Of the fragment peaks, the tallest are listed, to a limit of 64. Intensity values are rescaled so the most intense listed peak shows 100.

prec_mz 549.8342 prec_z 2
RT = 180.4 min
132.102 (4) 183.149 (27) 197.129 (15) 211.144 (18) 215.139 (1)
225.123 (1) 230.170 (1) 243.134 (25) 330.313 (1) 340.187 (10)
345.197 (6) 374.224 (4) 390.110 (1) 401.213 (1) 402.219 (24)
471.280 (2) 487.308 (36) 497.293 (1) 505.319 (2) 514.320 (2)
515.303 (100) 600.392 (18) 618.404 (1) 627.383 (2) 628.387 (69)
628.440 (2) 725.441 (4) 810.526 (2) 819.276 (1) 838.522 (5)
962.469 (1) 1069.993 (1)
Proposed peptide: [TMT6plex]-DGLIPLEI
Conf.: 99%
Monoisotopic mass: 1097.6535 Da; Mass error: +0.3 ppm; Explained intensity: 91%; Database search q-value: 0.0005; Precursor neutral mass: 1097.654 Da; Peptide ends: one end was not made by the enzyme; Residues whose order the peaks leave open: none
Interpreted peaks:
132.102 (4) [y1] 183.149 (27) [internal IP-CO] 197.129 (15) [unassigned] 211.144 (18) [internal IP] 215.139 (1) [unassigned]
225.123 (1) [unassigned] 230.170 (1) [whole tag] 243.134 (25) [y2-H2O] 330.313 (1) [unassigned] 340.187 (10) [internal PLE]
345.197 (6) [b1] 374.224 (4) [y3] 390.110 (1) [unassigned] 401.213 (1) [unassigned] 402.219 (24) [b2]
471.280 (2) [y4] 487.308 (36) [a3] 497.293 (1) [b3-H2O] 505.319 (2) [unassigned] 514.320 (2) [unassigned]
515.303 (100) [b3] 600.392 (18) [a4] 618.404 (1) [unassigned] 627.383 (2) [unassigned] 628.387 (69) [b4]
628.440 (2) [unassigned] 725.441 (4) [b5] 810.526 (2) [a6] 819.276 (1) [unassigned] 838.522 (5) [b6]
962.469 (1) [unassigned] 1069.993 (1) [unassigned]

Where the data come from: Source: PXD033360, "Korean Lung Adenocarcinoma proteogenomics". The sample was prepared from Homo sapiens. Experimental condition: material: lung tissue; clinical group: never-smoker lung adenocarcinoma without EGFR or ALK alteration; extract: tryptic peptides, high-pH reversed-phase fraction, global proteome; fraction: 11. Enzymatic digestion was performed using trypsin. Instrument and fragmentation method: Q Exactive, HCD.